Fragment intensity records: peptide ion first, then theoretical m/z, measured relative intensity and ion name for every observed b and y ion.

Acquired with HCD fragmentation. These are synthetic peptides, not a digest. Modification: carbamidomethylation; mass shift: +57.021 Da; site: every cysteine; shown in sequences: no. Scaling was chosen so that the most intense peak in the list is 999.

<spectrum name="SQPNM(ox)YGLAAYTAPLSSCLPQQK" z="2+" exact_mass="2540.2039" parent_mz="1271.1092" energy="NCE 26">
<mz_array>1163.564 1157.598 500.283 1329.683 1492.746 1228.635 1563.784 1634.821 978.435 1049.472 947.461 860.429 1804.926 907.398 1384.620 1212.535 613.367 574.229 737.292 773.397 1967.990 216.098 1313.583 275.171 1747.905 794.314 1060.546 1227.593 427.194</mz_array>
<intensity_array>999 906 692 395 343 327 300 266 147 137 136 131 127 110 81 79 71 69 69 66 51 50 49 46 36 26 14 11 9</intensity_array>
<label>"y21²⁺" "y10" "y4" "y12" "y13" "y11" "y14" "y15" "b9" "b10" "y8" "y7" "y17" "b8" "b13" "b11" "y5" "b5" "b6" "y6" "y18" "b2" "b12" "y2" "y16" "b7" "y9" "y22²⁺" "b4"</label>
</spectrum>

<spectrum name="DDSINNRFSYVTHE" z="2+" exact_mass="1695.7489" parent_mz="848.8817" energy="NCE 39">
<mz_array>285.119 386.167 231.061 318.093 1212.528 1049.465 815.364 148.060 1311.596 485.235 1266.586 1412.644 659.263 962.433 431.177 648.299 545.220</mz_array>
<intensity_array>999 256 248 201 128 124 87 66 53 39 37 24 20 20 19 17 11</intensity_array>
<label>"y2" "y3" "b2" "b3" "b10" "b9" "b7" "y1" "b11" "y4" "y10" "b12" "b6" "b8" "b4" "y5" "b5"</label>
</spectrum>

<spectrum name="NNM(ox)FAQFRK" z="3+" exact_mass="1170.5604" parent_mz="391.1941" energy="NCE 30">
<mz_array>649.378 450.282 578.341 398.727 325.193 796.446 472.245 303.214 147.113 229.093 225.645 289.674 376.129 529.266 152.111</mz_array>
<intensity_array>999 925 874 844 753 393 240 232 175 147 136 133 130 97 19</intensity_array>
<label>"y5" "y3" "y4" "y6²⁺" "y5²⁺" "y6" "y7²⁺" "y2" "y1" "b2" "y3²⁺" "y4²⁺" "b3" "y8²⁺" "y2²⁺"</label>
</spectrum>

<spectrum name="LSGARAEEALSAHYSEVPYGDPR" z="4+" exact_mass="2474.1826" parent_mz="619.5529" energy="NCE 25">
<mz_array>886.434 836.900 272.172 704.336 352.672 607.283 759.029 788.040 444.220 591.775 772.379 201.123 647.331 728.863 814.405 885.442 831.400 558.269</mz_array>
<intensity_array>999 893 839 470 407 156 150 141 95 93 69 66 66 64 57 47 44 36</intensity_array>
<label>"b17²⁺" "b16²⁺" "y2" "y6" "y6²⁺" "y5" "y21³⁺" "y22³⁺" "y4" "y10²⁺" "b15²⁺" "b2" "b13²⁺" "b14²⁺" "b8" "b9" "y15²⁺" "b16³⁺"</label>
</spectrum>

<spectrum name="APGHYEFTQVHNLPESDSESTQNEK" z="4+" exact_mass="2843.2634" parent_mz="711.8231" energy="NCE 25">
<mz_array>747.860 706.337 961.937 860.908 1005.453 619.305 904.424 691.318 1069.974 518.257 835.379 922.411 670.638 1124.470 390.198 603.285 147.113 461.709 353.672</mz_array>
<intensity_array>999 868 711 658 395 279 230 207 199 168 167 92 86 77 65 65 57 53 47</intensity_array>
<label>"b13²⁺" "y6" "b17²⁺" "b15²⁺" "b18²⁺" "y5" "b16²⁺" "b12²⁺" "b19²⁺" "y4" "y7" "y8" "b18³⁺" "y10" "y3" "b16³⁺" "y1" "y8²⁺" "y6²⁺"</label>
</spectrum>

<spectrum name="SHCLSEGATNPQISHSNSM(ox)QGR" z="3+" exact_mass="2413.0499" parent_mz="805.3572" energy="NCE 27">
<mz_array>225.098 1095.487 958.929 385.129 1015.471 850.892 679.318 1019.432 498.213 915.413 795.341 1057.437 932.400 585.245 714.288 1132.516 1357.628 786.863 736.339 842.346 943.394 510.220 771.309 822.381 566.762 466.704 594.266 708.309 175.119</mz_array>
<intensity_array>999 754 639 459 350 322 311 265 254 204 191 150 127 120 113 108 101 96 93 90 87 86 74 69 63 60 55 51 48</intensity_array>
<label>"b2" "y20²⁺" "y18²⁺" "b3" "y19²⁺" "y16²⁺" "y12²⁺" "y9" "b4" "y17²⁺" "y7" "b10" "y8" "b5" "b6" "y10" "y12" "y14²⁺" "y13²⁺" "b8" "b9" "y9²⁺" "b7" "y15²⁺" "y10²⁺" "y8²⁺" "y5" "y6" "y1"</label>
</spectrum>

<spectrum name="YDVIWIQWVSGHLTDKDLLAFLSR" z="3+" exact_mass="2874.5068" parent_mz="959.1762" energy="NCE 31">
<mz_array>378.166 1193.139 1100.100 279.098 979.528 1043.558 836.954 886.489 175.119 491.250 1278.705 1391.789 819.509 1249.681 677.329 522.303 593.341 790.413</mz_array>
<intensity_array>999 841 789 602 590 482 371 339 329 236 220 194 181 163 158 148 147 109</intensity_array>
<label>"b3" "y20²⁺" "y19²⁺" "b2" "y17²⁺" "y18²⁺" "y15²⁺" "y16²⁺" "y1" "b4" "y11" "y12" "y7" "y21²⁺" "b5" "y4" "y5" "b6"</label>
</spectrum>

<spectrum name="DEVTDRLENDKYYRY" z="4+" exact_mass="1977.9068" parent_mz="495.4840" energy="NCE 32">
<mz_array>182.081 578.953 545.930 664.309 245.077 501.246 818.392 512.248 396.706 511.241 473.905 767.868 338.182 621.967 332.658 632.304 907.431</mz_array>
<intensity_array>999 711 665 352 291 248 149 96 62 54 48 42 38 33 23 18 15</intensity_array>
<label>"y1" "y13³⁺" "y12³⁺" "y4" "b2" "y3" "y12²⁺" "y11³⁺" "y5²⁺" "y7²⁺" "y10³⁺" "y11²⁺" "y2" "y14³⁺" "y4²⁺" "y9²⁺" "y6"</label>
</spectrum>

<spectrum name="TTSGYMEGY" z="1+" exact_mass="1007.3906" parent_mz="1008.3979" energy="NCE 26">
<mz_array>510.219 770.303 499.186 641.260 806.303 368.145 347.156 662.249 719.271 239.103 182.081 203.103 907.350</mz_array>
<intensity_array>999 974 938 693 500 405 307 293 193 148 137 122 73</intensity_array>
<label>"b5" "b7" "y4" "b6" "y7" "y3" "b4" "y5" "y6" "y2" "y1" "b2" "y8"</label>
</spectrum>